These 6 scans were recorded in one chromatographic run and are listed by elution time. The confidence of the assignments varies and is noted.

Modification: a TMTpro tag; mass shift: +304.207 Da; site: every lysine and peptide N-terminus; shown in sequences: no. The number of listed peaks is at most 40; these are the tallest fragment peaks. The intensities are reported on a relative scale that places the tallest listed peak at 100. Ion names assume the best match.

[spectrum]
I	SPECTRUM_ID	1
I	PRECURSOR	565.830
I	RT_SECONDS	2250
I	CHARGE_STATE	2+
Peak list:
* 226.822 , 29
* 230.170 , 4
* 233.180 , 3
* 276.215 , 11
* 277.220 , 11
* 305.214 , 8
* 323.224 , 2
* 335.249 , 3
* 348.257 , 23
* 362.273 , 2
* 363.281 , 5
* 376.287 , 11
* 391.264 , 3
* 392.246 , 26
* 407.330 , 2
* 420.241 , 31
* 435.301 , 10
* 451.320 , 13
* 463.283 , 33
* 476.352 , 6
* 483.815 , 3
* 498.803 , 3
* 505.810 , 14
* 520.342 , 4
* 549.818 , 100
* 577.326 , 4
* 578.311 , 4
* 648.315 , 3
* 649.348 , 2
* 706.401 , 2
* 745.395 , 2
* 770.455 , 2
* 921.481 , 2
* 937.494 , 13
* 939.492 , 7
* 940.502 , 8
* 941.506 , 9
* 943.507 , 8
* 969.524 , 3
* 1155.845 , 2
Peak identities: -
Candidate: no reliable match

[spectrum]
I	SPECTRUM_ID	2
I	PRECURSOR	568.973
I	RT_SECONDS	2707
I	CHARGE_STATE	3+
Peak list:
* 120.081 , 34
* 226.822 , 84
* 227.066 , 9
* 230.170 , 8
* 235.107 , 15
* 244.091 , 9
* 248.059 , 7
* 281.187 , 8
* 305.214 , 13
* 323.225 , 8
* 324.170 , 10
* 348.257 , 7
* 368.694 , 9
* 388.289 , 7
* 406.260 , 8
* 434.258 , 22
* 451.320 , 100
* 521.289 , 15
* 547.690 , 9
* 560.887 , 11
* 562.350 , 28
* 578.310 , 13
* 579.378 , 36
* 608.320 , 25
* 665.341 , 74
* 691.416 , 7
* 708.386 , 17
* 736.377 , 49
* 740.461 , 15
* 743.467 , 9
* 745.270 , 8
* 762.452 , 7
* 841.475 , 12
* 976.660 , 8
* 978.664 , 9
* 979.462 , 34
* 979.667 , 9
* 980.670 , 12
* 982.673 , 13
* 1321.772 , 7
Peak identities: y(1) +K at 451.320; y(2) +Q at 579.378; y(4) +DF at 841.475; b(1) +E at 434.258; b(2) +S at 521.289; b(3) +S at 608.320; b(4) +G at 665.341; b(5) +A at 736.377; b(7) +QD at 979.462; y(2)-NH3 at 562.350; a(1) at 406.260; a(5) at 708.386; int QD at 244.091; imm F at 120.081; tag ion at 305.214
Candidate: ESSGAQDFQK
Probability: 99%

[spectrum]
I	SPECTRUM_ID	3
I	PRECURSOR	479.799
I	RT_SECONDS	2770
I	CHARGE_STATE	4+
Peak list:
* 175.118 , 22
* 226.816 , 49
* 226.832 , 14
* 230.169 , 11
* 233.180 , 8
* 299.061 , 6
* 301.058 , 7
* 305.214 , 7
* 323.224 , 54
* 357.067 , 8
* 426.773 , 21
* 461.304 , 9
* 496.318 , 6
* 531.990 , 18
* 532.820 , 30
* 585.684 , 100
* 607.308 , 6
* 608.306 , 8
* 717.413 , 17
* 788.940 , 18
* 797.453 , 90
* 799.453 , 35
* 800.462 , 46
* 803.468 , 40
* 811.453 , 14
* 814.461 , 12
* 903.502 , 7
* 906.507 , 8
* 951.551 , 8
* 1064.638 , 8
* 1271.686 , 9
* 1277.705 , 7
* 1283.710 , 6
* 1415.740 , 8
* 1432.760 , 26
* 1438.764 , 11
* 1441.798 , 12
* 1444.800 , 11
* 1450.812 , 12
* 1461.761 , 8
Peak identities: y(1) +R at 175.118; y(7) at 1064.638; y(7)++ at 532.820; b(2)++ +KD at 426.773; tag ion at 305.214
Candidate: KDAGKESLR
Probability: 30%
Alternative assignments: anything else - 70%

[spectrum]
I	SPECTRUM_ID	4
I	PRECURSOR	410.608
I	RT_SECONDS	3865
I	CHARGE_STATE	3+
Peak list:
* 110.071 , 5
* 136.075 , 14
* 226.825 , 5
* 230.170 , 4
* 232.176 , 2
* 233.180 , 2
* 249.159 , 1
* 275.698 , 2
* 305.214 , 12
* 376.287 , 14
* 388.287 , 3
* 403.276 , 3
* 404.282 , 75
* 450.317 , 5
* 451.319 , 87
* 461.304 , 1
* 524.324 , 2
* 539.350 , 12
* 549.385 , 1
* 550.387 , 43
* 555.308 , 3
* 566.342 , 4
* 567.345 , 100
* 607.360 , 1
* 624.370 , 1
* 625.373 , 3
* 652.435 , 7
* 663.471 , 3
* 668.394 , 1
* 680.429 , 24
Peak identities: -
Candidate: none found

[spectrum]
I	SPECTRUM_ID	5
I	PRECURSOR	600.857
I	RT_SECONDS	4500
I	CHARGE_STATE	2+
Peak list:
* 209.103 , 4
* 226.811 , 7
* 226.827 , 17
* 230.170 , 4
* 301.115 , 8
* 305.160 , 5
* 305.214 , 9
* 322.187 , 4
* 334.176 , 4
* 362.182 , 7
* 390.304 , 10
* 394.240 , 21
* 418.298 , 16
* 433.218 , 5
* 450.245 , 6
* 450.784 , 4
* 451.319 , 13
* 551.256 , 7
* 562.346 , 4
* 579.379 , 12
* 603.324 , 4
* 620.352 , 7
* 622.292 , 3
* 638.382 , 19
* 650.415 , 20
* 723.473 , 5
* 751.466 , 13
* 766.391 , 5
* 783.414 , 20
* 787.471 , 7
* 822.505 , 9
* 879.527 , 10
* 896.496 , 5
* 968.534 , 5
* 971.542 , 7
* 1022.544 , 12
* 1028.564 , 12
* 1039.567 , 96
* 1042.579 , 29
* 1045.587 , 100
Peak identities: y(2) +FR at 322.187; y(4) +AG at 450.245; y(6) +GL at 620.352; y(7) +Y at 783.414; b(1) +I at 418.298; b(3) +YG at 638.382; b(4) +L at 751.466; b(5) +A at 822.505; b(6) +G at 879.527; y(2)-NH3 at 305.160; y(3)-NH3 at 362.182; y(4)-NH3 at 433.218; y(6)-NH3 at 603.324; y(7)-NH3 at 766.391; a(1) at 390.304; a(4) at 723.473; int YGL at 334.176; tag ion at 305.214
Candidate: IYGLAGFR
Probability: 99%

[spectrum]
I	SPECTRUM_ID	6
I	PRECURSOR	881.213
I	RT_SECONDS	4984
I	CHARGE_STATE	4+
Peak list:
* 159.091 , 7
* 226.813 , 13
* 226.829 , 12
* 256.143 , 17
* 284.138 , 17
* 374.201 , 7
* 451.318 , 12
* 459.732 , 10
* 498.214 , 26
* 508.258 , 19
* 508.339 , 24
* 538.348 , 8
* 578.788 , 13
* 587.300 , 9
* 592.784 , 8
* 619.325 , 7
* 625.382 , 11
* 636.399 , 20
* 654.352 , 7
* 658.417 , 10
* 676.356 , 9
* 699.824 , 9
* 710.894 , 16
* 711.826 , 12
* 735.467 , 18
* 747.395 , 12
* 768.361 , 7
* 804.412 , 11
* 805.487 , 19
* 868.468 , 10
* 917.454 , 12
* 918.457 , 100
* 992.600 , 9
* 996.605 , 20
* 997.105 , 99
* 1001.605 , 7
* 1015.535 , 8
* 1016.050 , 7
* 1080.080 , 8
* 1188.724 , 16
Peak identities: -
Candidate: unidentified
Part of the spectrum fits: QADGAGNPWMTVPQKFPVGTVVQGK [z=4] - y(1) at 451.318; y(2) at 508.339; y(3) at 636.399; b(4) at 676.356; y(4) at 735.467; b(5) at 747.395; b(6) at 804.412; b(7) at 918.457; y(7) at 992.600; y(9) at 1188.724

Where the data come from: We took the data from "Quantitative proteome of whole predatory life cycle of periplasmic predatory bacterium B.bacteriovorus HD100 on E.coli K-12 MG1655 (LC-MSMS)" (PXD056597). The analysed material came from Bdellovibrio bacteriovorus HD100. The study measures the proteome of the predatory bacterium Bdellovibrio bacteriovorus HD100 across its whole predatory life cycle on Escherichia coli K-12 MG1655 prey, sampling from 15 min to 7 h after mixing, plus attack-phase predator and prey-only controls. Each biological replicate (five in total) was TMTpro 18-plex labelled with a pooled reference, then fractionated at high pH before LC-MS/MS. Protease used: trypsin. Instrument | Orbitrap Fusion Lumos.